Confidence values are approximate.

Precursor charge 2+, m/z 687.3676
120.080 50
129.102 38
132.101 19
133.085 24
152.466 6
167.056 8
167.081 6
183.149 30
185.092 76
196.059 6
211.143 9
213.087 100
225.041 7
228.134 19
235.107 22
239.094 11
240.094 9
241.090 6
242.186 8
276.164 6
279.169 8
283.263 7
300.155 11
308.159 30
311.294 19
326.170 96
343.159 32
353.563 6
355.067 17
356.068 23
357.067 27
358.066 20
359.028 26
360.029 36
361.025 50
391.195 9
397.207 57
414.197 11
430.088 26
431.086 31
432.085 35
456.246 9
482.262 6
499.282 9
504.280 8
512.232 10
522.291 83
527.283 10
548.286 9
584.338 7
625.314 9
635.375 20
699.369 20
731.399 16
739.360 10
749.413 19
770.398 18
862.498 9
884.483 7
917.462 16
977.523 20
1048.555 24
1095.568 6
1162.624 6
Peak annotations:
y1 +L: 132.101
y2 +F: 279.169
y4 +KD: 522.291
y5 +I: 635.375
y6 +N: 749.413
y7 +L: 862.498
y8 +D: 977.523
y9 +A: 1048.555
b2 +DP: 213.087
b3 +L: 326.170
b4 +A: 397.207
b5 +D: 512.232
b6 +L: 625.314
b7 +N: 739.360
b10 +IKD: 1095.568
b10++: 548.286
y4-H2O: 504.280
y6-H2O: 731.399
b3-H2O: 308.159
b9-NH3++: 482.262
a2: 185.092
internal PL-CO: 183.149
internal PL: 211.143
internal LN: 228.134
internal IK: 242.186
internal LAD: 300.155
internal DLN: 343.159
internal KDF: 391.195
internal ADLN: 414.197
internal DLNI: 456.246
imm F: 120.080
Best candidate: DPLADLNIKDFL (prob. 99%)
Modified residues: none
Chemical formula: C63H100N14O20
Error: -2.3 ppm
Bonds covered: 9 of 11
Source protein: Clathrin coat assembly protein AP180 (Snap91, Q61548)
Position in protein: 890-901
Taxon: Mus musculus
Measured neutral mass: 1372.721 Da
Residues whose order the peaks leave open: D1-P2, K9-D10

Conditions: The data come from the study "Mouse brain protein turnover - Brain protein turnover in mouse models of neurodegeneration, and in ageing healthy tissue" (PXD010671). The sample was obtained from Mus musculus. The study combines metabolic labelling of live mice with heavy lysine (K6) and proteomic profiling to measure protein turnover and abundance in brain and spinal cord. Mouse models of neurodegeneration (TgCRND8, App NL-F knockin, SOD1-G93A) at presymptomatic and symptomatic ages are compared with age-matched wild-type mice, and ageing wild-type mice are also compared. Sample conditions: medium: heavy lysine (13C6-lysine) diet. Protease: trypsin. The instrument was Q Exactive, and the fragmentation method was HCD.